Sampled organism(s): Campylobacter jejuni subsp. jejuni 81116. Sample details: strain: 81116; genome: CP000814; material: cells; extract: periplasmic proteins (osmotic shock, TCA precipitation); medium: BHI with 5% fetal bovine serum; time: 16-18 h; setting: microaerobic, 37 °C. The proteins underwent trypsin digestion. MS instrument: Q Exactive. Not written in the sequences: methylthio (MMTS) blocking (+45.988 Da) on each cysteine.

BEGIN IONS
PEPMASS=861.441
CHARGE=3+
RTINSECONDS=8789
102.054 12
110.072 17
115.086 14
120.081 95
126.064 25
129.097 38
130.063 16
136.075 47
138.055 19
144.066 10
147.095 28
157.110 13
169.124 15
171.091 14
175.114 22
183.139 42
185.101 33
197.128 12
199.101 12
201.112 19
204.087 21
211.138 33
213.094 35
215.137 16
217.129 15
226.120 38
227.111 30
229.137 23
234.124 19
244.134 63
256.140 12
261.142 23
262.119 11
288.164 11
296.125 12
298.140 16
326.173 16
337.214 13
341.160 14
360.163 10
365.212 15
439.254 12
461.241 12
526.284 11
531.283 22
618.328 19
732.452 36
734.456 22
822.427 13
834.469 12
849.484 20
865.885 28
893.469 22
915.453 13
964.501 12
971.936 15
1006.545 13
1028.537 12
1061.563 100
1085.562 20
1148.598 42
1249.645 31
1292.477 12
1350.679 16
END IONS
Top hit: NFDKLPEALGFTTSPDDAYLVLR - confident
PTMs: none
Formula: C118H180N28O37
Explained intensity: 37%
Bonds covered: 12 of 22
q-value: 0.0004
Order not fixed by the main ion series: N1-F2, D3-L5, P6-A8, A18-R23
Matched peaks:
102.05 → immonium E
120.08 → immonium F
136.08 → immonium Y
157.11 → y(1)-H2O
234.12 → a(2)
262.12 → b(2)
298.14 → int PEA
531.28 → y(9)++
618.33 → b(5)
734.46 → y(6)
849.48 → y(7)
915.45 → b(8)
964.50 → y(8)
1028.54 → b(9)
1061.56 → y(9)
1085.56 → b(10)
1148.60 → y(10)
1249.65 → y(11)
1350.68 → y(12)